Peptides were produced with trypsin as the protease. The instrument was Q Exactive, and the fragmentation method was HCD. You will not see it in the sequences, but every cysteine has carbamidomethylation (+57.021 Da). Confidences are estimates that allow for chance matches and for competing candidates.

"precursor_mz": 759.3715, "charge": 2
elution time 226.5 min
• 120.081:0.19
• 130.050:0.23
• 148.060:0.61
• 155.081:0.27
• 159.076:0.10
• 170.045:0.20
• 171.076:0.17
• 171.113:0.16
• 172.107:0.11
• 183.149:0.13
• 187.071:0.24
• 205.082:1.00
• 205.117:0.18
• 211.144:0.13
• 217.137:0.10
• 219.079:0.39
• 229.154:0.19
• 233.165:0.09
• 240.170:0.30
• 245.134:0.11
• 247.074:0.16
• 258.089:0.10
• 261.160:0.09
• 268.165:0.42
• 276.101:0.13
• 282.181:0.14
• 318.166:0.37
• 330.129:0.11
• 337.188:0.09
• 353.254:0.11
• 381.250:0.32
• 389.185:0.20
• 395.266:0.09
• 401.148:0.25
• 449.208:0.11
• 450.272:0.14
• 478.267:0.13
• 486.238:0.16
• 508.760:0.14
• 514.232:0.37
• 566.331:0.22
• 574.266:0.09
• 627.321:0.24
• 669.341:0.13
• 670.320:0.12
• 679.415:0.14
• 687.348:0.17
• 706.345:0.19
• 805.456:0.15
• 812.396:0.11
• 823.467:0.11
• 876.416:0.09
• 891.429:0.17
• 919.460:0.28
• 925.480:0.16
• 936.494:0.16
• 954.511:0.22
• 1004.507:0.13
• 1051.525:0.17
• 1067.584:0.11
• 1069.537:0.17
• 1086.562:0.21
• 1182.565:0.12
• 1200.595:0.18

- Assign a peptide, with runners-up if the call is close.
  {"DMPGIIGQLGSMLGE": 0.99}

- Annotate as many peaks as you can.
  130.050 [y1-H2O]; 148.060 [y1]; 155.081 [PG internal]; 171.113 [GI internal]; 187.071 [y2-H2O]; 205.082 [y2]; 217.137 [ML-CO internal]; 219.079 [a2]; 245.134 [ML internal]; 247.074 [b2]; 258.089 [GSM-H2O internal]; 268.165 [PGI internal]; 276.101 [GSM internal]; 318.166 [y3]; 381.250 [PGII internal]; 389.185 [LGSM internal]; 401.148 [b4]; 449.208 [y4]; 486.238 [a5]; 514.232 [b5]; 566.331 [PGIIGQ internal]; 627.321 [b6]; 706.345 [y7]; 812.396 [b8]; 891.429 [y9]; 925.480 [b9]; 1004.507 [y10]; 1051.525 [b11-H2O]; 1069.537 [b11]; 1182.565 [b12-H2O]

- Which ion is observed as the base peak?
  m/z 205.082 is due to y2, that is, the last 2 residues (GE), charge 1+.

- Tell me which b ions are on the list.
  b2, b4, b5, b6, b8, b9 and b11.

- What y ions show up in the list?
  y1, y2, y3, y4, y7, y9 and y10.

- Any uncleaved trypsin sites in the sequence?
  None present.